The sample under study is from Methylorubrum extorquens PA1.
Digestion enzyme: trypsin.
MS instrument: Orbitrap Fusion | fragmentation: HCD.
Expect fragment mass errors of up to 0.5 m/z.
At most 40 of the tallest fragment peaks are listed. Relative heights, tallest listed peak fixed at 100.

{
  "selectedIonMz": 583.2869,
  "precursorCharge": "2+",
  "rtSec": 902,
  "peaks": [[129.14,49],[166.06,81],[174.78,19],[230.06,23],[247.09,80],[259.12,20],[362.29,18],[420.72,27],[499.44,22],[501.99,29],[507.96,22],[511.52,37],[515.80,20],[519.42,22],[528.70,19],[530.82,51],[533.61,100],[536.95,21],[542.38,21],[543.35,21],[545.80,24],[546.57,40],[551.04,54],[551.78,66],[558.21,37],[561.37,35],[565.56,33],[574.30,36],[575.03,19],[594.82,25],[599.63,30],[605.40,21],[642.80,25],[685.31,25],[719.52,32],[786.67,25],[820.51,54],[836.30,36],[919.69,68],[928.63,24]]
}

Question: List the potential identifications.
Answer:
1. VM[Oxidation]VTGYHGTGK: 99%

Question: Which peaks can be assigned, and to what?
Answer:
129.14 → y1-H2O
247.09 → b2
362.29 → y4
499.44 → y5
574.30 → precursor-H2O(2+)
719.52 → y7
820.51 → y8
919.69 → y9

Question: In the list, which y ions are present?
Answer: y4, y5, y7, y8 and y9.

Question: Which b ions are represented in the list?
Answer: b2.